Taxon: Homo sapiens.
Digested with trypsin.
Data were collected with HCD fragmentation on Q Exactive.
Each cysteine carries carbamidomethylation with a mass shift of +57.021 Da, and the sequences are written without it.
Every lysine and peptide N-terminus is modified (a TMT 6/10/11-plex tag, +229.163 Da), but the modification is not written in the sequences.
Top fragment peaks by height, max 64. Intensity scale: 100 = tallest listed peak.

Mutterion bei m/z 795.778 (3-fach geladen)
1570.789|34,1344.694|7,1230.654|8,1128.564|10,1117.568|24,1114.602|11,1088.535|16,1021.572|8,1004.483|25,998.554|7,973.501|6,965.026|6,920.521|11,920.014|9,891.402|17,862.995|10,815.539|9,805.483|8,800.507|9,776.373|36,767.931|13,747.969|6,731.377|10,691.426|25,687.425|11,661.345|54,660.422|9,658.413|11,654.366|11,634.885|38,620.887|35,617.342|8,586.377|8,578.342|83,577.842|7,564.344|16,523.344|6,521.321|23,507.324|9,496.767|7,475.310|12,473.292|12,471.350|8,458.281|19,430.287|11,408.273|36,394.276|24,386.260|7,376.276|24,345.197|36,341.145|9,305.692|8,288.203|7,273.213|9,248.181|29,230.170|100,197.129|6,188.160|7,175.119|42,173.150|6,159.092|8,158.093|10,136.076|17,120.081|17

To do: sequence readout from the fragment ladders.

The precursor appears at m/z 795.778 with charge 3+; its neutral mass is 2384.312 Da.

The y ions, taken from the C-terminus, build up from water plus a proton (19.018):
y1 175.119: +156.101 = R
y2 288.203: +113.084 = L/I
y? 661.345: +373.142 = an unresolved gap
y? 776.373: +115.028 = D
y? 891.402: +115.029 = D
y? 1004.483: +113.081 = L/I
y? 1117.568: +113.085 = L/I
y? 1230.654: +113.086 = L/I
y? 1344.694: +114.040 = N
y? 1570.789: +226.095 = perhaps E + P (order unknown)
Interval from the last y ion to the full peptide (MH+): 814.53 = an unresolved gap

b series, read from the N-terminus, starting from a proton (1.007):
b1 345.197: +344.190 = D with the terminal +229.16
b2 458.281: +113.084 = L/I
b3 815.539: +357.258 = K(+229.16)

The steps fix DLK<226.095>NLLLDD<373.142>LR, where a mass stands for residues that they leave open. Any L could be I.

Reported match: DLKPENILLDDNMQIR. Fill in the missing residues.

226.095 = PE (calculated 226.095)
373.142 = NMQ (calculated 373.142)
Peptide mass: 2384.314 Da (calculated).

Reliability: 99%
Fragment matches:
y1-NH3: 158.093
y1: 175.119
tag ion: 230.170
y2: 288.203
PEN internal: 341.145
b1: 345.197
b3²⁺: 408.273
a2: 430.287
b2: 458.281
LK internal: 471.350
b5²⁺: 521.321
b6²⁺: 578.342
b7²⁺: 634.885
y5: 661.345
b8²⁺: 691.426
b9²⁺: 747.969
y6: 776.373
b10²⁺: 805.483
b3: 815.539
b11²⁺: 862.995
y7: 891.402
b12²⁺: 920.014
b12²⁺ M+1: 920.521
y8: 1004.483
y9: 1117.568
y10: 1230.654
y11: 1344.694
y13: 1570.789